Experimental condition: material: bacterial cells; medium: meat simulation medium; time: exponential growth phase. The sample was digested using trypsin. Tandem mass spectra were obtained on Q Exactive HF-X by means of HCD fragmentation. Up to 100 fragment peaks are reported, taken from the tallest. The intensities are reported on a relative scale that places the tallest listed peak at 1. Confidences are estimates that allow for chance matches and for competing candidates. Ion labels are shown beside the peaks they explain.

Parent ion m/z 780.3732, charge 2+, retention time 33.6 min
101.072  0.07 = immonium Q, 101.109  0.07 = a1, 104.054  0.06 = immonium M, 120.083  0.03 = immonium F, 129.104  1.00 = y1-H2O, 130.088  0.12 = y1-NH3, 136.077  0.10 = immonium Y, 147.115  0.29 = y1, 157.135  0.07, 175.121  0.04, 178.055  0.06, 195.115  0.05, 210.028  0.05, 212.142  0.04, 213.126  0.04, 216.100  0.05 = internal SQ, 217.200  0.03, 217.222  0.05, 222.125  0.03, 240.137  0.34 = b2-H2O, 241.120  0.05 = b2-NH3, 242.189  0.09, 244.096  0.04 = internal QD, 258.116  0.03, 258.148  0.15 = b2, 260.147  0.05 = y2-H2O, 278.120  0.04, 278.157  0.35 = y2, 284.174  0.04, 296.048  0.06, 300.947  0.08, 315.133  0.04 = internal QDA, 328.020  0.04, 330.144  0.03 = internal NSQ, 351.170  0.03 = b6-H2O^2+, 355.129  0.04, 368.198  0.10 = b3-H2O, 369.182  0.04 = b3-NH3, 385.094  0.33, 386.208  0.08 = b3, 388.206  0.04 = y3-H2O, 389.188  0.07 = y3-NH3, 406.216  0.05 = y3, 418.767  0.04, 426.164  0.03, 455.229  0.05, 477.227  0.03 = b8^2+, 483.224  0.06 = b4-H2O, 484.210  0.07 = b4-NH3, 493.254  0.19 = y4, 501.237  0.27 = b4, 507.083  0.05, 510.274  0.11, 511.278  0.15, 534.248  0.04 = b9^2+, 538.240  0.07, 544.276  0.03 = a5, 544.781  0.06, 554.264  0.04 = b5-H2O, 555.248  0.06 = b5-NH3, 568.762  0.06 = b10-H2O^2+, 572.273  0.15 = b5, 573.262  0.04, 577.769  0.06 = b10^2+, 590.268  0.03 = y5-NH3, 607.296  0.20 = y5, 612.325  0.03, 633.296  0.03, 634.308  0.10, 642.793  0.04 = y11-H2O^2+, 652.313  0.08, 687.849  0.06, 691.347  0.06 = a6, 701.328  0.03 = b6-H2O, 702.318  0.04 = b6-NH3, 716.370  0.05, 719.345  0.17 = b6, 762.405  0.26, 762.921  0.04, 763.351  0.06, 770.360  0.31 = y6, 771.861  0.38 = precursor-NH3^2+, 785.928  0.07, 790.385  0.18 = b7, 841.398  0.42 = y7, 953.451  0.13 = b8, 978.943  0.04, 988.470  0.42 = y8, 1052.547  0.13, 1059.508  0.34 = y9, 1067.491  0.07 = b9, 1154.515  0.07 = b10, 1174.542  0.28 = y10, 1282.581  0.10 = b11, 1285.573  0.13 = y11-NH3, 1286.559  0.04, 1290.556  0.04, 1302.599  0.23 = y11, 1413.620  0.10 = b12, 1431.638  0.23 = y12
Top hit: KEQDAFAYNSQMK
P(correct): 0.99
Modified residues: none
Precursor mass error: +14.9 ppm
Share of listed intensity explained: 74%
Bond coverage: 12 of 12
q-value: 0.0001